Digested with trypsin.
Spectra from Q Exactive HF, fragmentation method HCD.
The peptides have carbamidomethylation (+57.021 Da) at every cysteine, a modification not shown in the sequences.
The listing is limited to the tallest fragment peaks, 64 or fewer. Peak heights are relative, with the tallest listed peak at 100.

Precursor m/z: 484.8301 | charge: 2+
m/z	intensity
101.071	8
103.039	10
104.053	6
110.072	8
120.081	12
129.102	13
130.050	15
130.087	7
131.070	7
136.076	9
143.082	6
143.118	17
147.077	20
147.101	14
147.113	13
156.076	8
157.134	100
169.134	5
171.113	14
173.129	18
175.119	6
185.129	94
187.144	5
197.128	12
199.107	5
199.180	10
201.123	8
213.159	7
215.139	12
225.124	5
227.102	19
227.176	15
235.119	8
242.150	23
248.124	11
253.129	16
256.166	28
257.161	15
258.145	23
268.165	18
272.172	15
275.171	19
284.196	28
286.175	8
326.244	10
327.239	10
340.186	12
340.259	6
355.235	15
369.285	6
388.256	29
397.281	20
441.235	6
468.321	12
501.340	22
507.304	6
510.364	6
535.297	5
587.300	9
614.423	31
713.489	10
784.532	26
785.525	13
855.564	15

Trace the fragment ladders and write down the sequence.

The uncharged mass of the precursor at m/z 484.8301 (2+) is 967.646 Da.

Beginning at water plus a proton (19.018), read the y ions from the C-terminus:
y1 147.113: +128.095 = K
y2 275.171: +128.058 = Q
y3 388.256: +113.085 = L/I
y4 501.340: +113.084 = L/I
y5 614.423: +113.083 = L/I
y6 713.489: +99.066 = V
y7 784.532: +71.043 = A
y8 855.564: +71.032 = A
Delta (MH+ - last y): 113.09 = L/I

b ions, from the N-terminus, starting at a proton (1.007):
b2 185.129: +184.122 = possibly A + L/I
b3 256.166: +71.037 = A
b4 355.235: +99.069 = V
b5 468.321: +113.086 = L/I

matched_peptide = LAAVLLLQK; calculated_mass = 967.643 Da. Caveat: nothing in these steps tells L from I.

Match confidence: almost certain, 99%
Fragment ions: 101.071 is immonium Q; 129.102 is y1-H2O; 130.087 is y1-NH3; 143.082 is internal AA; 143.118 is internal AV-CO; 147.113 is y1; 157.134 is a2; 171.113 is internal AV; 185.129 is b2; 199.180 is internal LL-CO; 213.159 is internal VL; 227.176 is internal LL; 242.150 is internal LQ; 256.166 is b3; 257.161 is y2-H2O; 258.145 is y2-NH3; 275.171 is y2; 284.196 is internal AVL; 326.244 is internal VLL; 327.239 is a4; 340.259 is internal LLL; 355.235 is b4; 388.256 is y3; 397.281 is internal AVLL; 468.321 is b5; 501.340 is y4; 614.423 is y5; 713.489 is y6; 784.532 is y7; 855.564 is y8